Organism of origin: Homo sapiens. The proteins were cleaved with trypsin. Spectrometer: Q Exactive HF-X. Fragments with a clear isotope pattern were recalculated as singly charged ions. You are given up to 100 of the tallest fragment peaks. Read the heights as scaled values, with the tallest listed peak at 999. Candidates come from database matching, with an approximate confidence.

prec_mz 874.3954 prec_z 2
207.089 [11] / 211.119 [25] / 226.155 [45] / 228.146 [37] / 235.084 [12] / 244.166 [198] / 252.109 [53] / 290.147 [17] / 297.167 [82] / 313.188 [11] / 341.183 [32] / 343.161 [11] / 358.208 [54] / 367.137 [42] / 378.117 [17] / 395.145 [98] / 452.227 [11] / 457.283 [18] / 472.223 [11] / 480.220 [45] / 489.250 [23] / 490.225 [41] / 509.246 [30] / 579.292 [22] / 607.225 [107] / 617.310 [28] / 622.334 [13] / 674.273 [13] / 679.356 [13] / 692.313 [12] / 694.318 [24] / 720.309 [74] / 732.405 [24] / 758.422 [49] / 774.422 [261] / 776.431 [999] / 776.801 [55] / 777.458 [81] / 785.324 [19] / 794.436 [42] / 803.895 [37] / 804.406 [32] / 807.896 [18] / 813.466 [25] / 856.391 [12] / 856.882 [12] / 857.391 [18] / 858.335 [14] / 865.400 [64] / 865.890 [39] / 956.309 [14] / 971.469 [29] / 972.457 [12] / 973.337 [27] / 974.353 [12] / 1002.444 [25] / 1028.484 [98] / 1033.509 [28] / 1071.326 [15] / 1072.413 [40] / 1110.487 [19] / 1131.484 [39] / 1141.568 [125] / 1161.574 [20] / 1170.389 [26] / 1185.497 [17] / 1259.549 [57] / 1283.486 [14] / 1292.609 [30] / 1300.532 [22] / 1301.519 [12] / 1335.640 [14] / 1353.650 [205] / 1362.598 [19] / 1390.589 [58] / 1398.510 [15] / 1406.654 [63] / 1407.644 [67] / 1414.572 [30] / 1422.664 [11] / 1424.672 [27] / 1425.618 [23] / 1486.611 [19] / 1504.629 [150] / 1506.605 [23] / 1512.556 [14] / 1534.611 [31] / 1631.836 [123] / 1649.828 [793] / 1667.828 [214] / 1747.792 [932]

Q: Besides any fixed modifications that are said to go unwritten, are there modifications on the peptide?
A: Yes, modified as follows: phosphorylation on S3.

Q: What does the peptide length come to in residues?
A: The peptide has 15 residues.

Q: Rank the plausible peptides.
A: ARS[+79.9663]PDLGPQEQMNPK
Reliability: secure

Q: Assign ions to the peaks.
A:
m/z 1747.792: parent
m/z 1353.650: y12
m/z 244.166: y2
m/z 1504.629: b13
m/z 1141.568: y10
m/z 607.225: b5
m/z 1028.484: y9
m/z 395.145: b3
m/z 297.167: b3-H3PO4
m/z 720.309: b6
m/z 865.400: parent-H2O++
m/z 1406.654: b13-H3PO4
m/z 1390.589: b12
m/z 1259.549: b11
m/z 358.208: y3
m/z 226.155: y2-H2O
m/z 865.890: parent-NH3++
m/z 1131.484: b10
m/z 228.146: b2
m/z 341.183: y3-NH3
m/z 1292.609: b12-H3PO4
m/z 509.246: b5-H3PO4
m/z 971.469: y8
m/z 1033.509: b10-H3PO4
m/z 617.310: y5
m/z 211.119: b2-NH3
m/z 1002.444: b9
m/z 489.250: y4
m/z 1161.574: b11-H3PO4
m/z 1362.598: a12
m/z 1486.611: b13-H2O
m/z 857.391: y7-NH3
m/z 378.117: b3-NH3
m/z 1335.640: y12-H2O
m/z 622.334: b6-H3PO4
m/z 679.356: b7-H3PO4
m/z 692.313: a6
m/z 1422.664: y13-H3PO4
m/z 472.223: y4-NH3

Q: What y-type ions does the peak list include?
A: y2, y3, y4, y5, y8, y9, y10 and y12.